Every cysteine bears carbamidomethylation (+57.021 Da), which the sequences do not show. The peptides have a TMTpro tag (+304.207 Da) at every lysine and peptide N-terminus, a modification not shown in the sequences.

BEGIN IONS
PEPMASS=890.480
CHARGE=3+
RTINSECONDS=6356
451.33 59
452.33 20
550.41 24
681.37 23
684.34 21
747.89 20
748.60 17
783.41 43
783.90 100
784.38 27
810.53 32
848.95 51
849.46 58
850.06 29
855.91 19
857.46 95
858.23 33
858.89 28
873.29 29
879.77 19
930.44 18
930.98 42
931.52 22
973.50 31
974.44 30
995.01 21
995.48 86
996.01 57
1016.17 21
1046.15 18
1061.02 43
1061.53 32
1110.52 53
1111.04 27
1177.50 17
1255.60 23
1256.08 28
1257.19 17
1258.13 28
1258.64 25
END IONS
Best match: KLEEEEQAMYEMVK
Assignment confidence: 0.99
Modifications: only the fixed ones
Bonds covered: 8 of 13
Organism: Homo sapiens
Neutral mass: 2668.418 Da
Stretches of unproven order: K1-E6
Peak identities:
y1	451.33
y1 M+1	452.33
y2	550.41
y3	681.37
b6^2+	684.34
b7^2+	747.89
b8^2+	783.90
y4	810.53
b9^2+	848.95
b10^2+	930.98
y5	973.50
b11^2+	995.48
b12^2+	1061.02
b13^2+	1110.52

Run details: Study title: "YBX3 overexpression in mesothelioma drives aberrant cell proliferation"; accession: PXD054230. The sample was taken from Homo sapiens. OOPS (AGPC phase partition) interfaces and inputs solubilised in RapiGest, reduced, alkylated, trypsin digested, TMTpro labelled, high-pH reverse-phase fractionated; nano-LC C18 on Orbitrap Eclipse, DDA with TMT MS2/MS3. Experimental condition: material: cultured cells; mixed conditions: mesothelioma patient-derived cell lines 7T, 8T, 13T and healthy primary control cells. Protease for the digest: trypsin. The fragments were produced by CID. Fragment m/z values are accurate only to about 0.5.